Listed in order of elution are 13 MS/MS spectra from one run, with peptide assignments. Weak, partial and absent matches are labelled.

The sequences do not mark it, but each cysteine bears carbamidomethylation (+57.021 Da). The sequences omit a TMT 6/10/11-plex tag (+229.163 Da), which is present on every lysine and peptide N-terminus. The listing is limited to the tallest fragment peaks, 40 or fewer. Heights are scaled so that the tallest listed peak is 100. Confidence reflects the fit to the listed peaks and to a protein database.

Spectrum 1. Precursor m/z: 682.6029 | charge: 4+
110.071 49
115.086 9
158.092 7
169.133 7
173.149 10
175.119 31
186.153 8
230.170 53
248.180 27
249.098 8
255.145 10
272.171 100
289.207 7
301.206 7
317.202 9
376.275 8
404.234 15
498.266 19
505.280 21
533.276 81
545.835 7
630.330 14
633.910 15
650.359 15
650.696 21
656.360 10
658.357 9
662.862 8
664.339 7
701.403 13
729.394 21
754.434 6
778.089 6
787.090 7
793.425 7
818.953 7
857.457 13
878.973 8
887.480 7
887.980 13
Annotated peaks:
175.119: y1
272.171: y2
498.266: y4
317.202: b1
404.234: b2
533.276: b3
630.330: b4
729.394: b5
857.457: b6
158.092: y1-NH3
255.145: y2-NH3
664.339: y6-H3PO4
289.207: a1
505.280: a3
701.403: a5
110.071: immonium H
230.170: whole tag
Best hit: SSEPVQHEESIRKPS(+79.97)PEPR
P(correct): 95%
Modified residues: phosphorylation on S15
Precursor error: +1.1 ppm
Precursor neutral mass: 2726.382 Da

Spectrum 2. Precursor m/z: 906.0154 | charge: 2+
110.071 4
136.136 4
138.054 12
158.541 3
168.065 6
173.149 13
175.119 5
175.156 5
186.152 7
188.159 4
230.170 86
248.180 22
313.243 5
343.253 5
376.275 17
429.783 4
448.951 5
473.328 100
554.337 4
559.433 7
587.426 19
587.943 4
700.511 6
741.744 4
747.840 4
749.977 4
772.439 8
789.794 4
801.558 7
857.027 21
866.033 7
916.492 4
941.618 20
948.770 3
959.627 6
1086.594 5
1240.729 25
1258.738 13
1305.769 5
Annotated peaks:
376.275: y1
473.328: y2
772.439: y5
587.426: b1
700.511: b2
801.558: b3
941.618: b5-H3PO4
1240.729: b8-H3PO4
559.433: a1
857.027: prec-H3PO4 2+
230.170: whole tag
Best hit: KLTAS(+79.97)PSDPK
P(correct): 90%
Other contenders: KLTASPS(+79.97)DPK (prob. 5%)
Modified residues: phosphorylation on S5
Precursor error: -2.6 ppm
Precursor neutral mass: 1810.016 Da

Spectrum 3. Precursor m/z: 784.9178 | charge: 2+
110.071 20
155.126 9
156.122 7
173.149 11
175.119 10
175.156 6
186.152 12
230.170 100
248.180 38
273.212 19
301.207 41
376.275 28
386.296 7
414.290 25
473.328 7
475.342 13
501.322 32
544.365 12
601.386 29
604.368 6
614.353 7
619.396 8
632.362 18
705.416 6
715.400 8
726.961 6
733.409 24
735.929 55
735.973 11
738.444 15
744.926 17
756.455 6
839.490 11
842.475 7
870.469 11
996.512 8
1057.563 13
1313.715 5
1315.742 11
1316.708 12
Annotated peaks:
376.275: y1
475.342: y2
301.207: b1
414.290: b2
501.322: b3
632.362: b4
733.409: b5
870.469: b6
544.365: y3-H3PO4
601.386: y4-H3PO4
738.444: y5-H3PO4
839.490: y6-H3PO4
1057.563: y8-H3PO4
614.353: b4-H2O
715.400: b5-H2O
996.512: b8-H3PO4
273.212: a1
386.296: a2
473.328: a3
604.368: a4
705.416: a5
842.475: a6
735.929: prec-H3PO4 2+
110.071: immonium H
230.170: whole tag
Best hit: ALSMTHGS(+79.97)VK
P(correct): 99%
Modified residues: phosphorylation on S8
Precursor error: +0.7 ppm
Precursor neutral mass: 1567.821 Da

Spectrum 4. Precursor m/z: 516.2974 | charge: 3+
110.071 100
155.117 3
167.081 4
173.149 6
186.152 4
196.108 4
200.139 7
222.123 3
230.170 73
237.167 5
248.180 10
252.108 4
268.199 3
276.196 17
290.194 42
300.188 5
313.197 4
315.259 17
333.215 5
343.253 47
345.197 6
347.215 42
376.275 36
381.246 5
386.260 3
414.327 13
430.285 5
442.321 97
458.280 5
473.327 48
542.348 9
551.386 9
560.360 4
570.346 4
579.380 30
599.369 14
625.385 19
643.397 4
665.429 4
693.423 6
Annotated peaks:
376.275: y1
473.327: y2
237.167: y2 2+
560.360: y3
343.253: b1
442.321: b2
579.380: b3
290.194: b3 2+
693.423: b4
347.215: b4 2+
542.348: y3-H2O
643.397: y4-H3PO4
315.259: a1
414.327: a2
551.386: a3
665.429: a4
252.108: int HN
110.071: immonium H
230.170: whole tag
Best hit: LVHNLT(+79.97)SPK
P(correct): 85%
Other contenders: LVHNLTS(+79.97)PK (prob. 10%)
Modified residues: phosphorylation on T6
Precursor error: +1.2 ppm
Precursor neutral mass: 1545.870 Da

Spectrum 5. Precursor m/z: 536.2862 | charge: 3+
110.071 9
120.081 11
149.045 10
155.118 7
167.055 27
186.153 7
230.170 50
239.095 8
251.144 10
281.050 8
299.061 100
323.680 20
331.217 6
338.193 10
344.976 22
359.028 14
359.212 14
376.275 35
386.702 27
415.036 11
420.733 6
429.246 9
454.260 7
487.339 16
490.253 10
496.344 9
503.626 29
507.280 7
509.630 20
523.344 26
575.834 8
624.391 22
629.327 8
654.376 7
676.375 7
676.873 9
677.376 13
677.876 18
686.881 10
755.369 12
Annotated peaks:
376.275: y1
523.344: y2
624.391: y3
359.212: b1
490.253: b2
323.680: b3 2+
575.834: y8-H3PO4 2+
629.327: b3-NH3
386.702: b5-H3PO4 2+
331.217: a1
503.626: prec-H3PO4 3+
120.081: immonium F
230.170: whole tag
Best hit: EMRGS(+79.97)ITFK
P(correct): 99%
Modified residues: phosphorylation on S5
Precursor error: +0.8 ppm
Precursor neutral mass: 1605.837 Da

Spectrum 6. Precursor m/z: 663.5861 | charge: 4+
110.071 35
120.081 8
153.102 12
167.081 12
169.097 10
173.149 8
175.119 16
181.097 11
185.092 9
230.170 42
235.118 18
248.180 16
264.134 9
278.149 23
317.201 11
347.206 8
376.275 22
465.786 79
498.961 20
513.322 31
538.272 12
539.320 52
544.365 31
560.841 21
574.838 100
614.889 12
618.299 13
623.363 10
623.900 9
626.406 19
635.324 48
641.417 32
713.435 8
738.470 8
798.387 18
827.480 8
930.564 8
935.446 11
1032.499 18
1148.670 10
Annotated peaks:
376.275: y1
544.365: y3
641.417: y4
738.470: y5
317.201: b1
513.322: b3
626.406: b4
713.435: b5
827.480: b6
230.170: whole tag
Best hit: SPVLSNTTTEPASTMS(+79.97)PPPAK
P(correct): 40%
Other contenders: SPVLSNT(+79.97)TTEPASTMSPPPAK (prob. 15%); SPVLSNTT(+79.97)TEPASTMSPPPAK (prob. 10%); SPVLSNTTTEPAS(+79.97)TMSPPPAK (prob. 10%)
Precursor neutral mass: 2650.315 Da

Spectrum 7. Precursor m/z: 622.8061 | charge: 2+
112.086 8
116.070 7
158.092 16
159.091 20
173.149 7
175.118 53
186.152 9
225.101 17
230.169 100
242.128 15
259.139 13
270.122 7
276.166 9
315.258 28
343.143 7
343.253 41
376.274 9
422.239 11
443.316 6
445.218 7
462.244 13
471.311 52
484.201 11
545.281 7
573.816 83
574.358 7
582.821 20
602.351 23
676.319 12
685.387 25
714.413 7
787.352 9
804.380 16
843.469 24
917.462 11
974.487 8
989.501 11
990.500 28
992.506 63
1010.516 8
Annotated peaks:
175.118: y1
276.166: y2
462.244: y3
343.253: b1
471.311: b2
602.351: b3
158.092: y1-NH3
259.139: y2-NH3
445.218: y3-NH3
545.281: y4-H3PO4
676.319: y5-H3PO4
804.380: y6-H3PO4
685.387: b4-H3PO4
315.258: a1
443.316: a2
574.358: a3
573.816: prec-H3PO4 2+
112.086: immonium R-NH3
159.091: immonium W
230.169: whole tag
Best hit: IQMT(+79.97)WTR
P(correct): 99%
Modified residues: phosphorylation on T4
Precursor error: -0.9 ppm
Precursor neutral mass: 1243.598 Da

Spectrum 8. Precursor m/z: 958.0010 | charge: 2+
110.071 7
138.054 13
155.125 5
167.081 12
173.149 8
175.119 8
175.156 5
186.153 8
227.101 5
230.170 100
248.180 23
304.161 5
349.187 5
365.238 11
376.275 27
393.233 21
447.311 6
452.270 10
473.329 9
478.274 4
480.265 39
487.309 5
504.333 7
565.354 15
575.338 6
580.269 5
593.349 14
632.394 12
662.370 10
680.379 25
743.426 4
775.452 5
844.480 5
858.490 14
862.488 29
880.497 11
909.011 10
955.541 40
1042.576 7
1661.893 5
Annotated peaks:
376.275: y1
504.333: y2
632.394: y3
858.490: y5
955.541: y6
478.274: y6 2+
393.233: b1
480.265: b2
593.349: b3
680.379: b4
487.309: y2-NH3
743.426: y4-H2O
575.338: b3-H2O
662.370: b4-H2O
775.452: b5-H2O
862.488: b6-H3PO4
365.238: a1
452.270: a2
565.354: a3
909.011: prec-H3PO4 2+
227.101: int PE
580.269: int PPEQQ
230.170: whole tag
Best hit: YSISLS(+79.97)PPEQQK
P(correct): 85%
Other contenders: YSIS(+79.97)LSPPEQQK (prob. 15%)
Modified residues: phosphorylation on S6
Precursor error: -1.6 ppm
Precursor neutral mass: 1913.987 Da

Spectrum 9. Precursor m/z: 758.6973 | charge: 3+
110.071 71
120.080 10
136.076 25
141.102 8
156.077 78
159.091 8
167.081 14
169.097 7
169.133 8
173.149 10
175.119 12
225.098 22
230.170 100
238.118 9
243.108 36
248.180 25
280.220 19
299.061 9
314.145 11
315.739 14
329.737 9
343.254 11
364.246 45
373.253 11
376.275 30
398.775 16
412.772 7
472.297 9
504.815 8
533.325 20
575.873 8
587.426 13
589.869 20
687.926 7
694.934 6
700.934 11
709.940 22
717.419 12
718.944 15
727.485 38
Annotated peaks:
156.077: y1
243.108: y2
314.145: y3
587.426: b1
329.737: b2 2+
225.098: y2-H2O
727.485: b3-H3PO4
364.246: b3-H3PO4 2+
412.772: b4-H3PO4 2+
504.815: b6-H3PO4 2+
533.325: b7-H3PO4 2+
589.869: b8-H3PO4 2+
141.102: int PA-CO
169.097: int PA
110.071: immonium H
136.076: immonium Y
159.091: immonium W
230.170: whole tag
Best hit: KAS(+79.97)PPSGLWS(+79.97)PAYASH
P(correct): 90%
Other contenders: KAS(+79.97)PPSGLWSPAY(+79.97)ASH (prob. 10%)
Modified residues: phosphorylation on S3 and phosphorylation on S10
Precursor error: +0.5 ppm
Precursor neutral mass: 2273.070 Da

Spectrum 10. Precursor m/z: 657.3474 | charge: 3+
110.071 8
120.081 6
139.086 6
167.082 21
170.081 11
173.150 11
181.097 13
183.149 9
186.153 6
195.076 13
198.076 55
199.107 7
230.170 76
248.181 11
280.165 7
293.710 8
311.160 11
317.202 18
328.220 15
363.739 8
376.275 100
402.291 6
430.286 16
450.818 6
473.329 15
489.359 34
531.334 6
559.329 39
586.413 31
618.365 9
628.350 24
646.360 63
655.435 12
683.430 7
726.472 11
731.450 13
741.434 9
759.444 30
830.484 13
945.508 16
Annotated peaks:
376.275: y1
489.359: y2
586.413: y3
293.710: y3 2+
317.202: b1
430.286: b2
559.329: b3
646.360: b4
759.444: b5
830.484: b6
945.508: b7
655.435: y4-H3PO4
328.220: y4-H3PO4 2+
726.472: y5-H3PO4
363.739: y5-H3PO4 2+
628.350: b4-H2O
741.434: b5-H2O
402.291: a2
531.334: a3
618.365: a4
731.450: a5
230.170: whole tag
Best hit: SLESLADGGSAS(+79.97)PIK
P(correct): 99%
Modified residues: phosphorylation on S12
Precursor error: +1.5 ppm
Precursor neutral mass: 1969.020 Da

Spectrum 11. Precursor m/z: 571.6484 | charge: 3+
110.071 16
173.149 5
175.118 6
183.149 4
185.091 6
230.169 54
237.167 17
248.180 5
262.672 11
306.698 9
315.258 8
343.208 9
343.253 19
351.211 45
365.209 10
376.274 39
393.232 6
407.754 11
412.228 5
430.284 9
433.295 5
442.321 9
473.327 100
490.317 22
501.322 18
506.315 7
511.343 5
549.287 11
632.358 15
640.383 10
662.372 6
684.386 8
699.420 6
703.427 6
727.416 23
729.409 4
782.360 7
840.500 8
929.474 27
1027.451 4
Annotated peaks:
175.118: y1
343.208: y3
343.253: b1
430.284: b2
501.322: b3
727.416: b5
840.500: b6
412.228: y4-H3PO4
549.287: y5-H3PO4
662.372: y6-H3PO4
315.258: a1
473.327: a3
699.420: a5
110.071: immonium H
230.169: whole tag
Best hit: ISAPELLLHS(+79.97)PAR
P(correct): 99%
Modified residues: phosphorylation on S10
Precursor error: +0.5 ppm
Precursor neutral mass: 1711.923 Da

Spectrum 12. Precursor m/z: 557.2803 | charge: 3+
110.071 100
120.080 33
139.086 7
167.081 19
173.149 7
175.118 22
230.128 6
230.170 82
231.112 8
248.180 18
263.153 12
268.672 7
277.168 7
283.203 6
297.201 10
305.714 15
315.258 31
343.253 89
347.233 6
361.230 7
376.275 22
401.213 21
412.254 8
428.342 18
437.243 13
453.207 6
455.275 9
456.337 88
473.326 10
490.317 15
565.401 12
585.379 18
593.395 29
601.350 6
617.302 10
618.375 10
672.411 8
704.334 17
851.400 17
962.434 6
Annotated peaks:
175.118: y1
401.213: y3
343.253: b1
456.337: b2
593.395: b3
297.201: b3 2+
361.230: b4 2+
617.302: y5-H3PO4
704.334: y6-H3PO4
851.400: y7-H3PO4
315.258: a1
428.342: a2
565.401: a3
110.071: immonium H
120.080: immonium F
230.170: whole tag
Best hit: LLHQFSFS(+79.97)PER
P(correct): 95%
Modified residues: phosphorylation on S8
Precursor error: -2.2 ppm
Precursor neutral mass: 1668.819 Da

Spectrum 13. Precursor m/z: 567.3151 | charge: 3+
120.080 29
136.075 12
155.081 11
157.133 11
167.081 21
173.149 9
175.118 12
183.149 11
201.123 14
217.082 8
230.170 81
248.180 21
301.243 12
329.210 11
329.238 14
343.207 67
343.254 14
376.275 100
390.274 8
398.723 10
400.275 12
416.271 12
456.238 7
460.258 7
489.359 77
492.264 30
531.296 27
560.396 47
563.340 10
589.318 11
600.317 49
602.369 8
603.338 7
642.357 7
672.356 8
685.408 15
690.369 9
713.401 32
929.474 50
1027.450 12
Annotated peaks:
376.275: y1
489.359: y2
560.396: y3
329.238: b1
416.271: b2
531.296: b3
1027.450: b7
600.317: b4-H3PO4
713.401: b5-H3PO4
929.474: b7-H3PO4
301.243: a1
217.082: int TD
230.170: whole tag
Best hit: VSDS(+79.97)LTDLALK
P(correct): 90%
Other contenders: VSDSLT(+79.97)DLALK (prob. 5%)
Modified residues: phosphorylation on S4
Precursor error: +1.4 ppm
Precursor neutral mass: 1698.923 Da

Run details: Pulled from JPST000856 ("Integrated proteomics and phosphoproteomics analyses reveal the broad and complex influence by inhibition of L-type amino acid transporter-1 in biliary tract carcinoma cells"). Sample organism: Homo sapiens. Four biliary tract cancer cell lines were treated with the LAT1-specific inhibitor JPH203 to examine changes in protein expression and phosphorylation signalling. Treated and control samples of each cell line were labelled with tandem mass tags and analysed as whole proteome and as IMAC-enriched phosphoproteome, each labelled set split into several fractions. Sample details: strain: HuCCT1; material: biliary tract cancer cells; extract: IMAC phosphopeptide enrichment. Proteolytic enzyme: trypsin. The mass spectrometer was Q Exactive.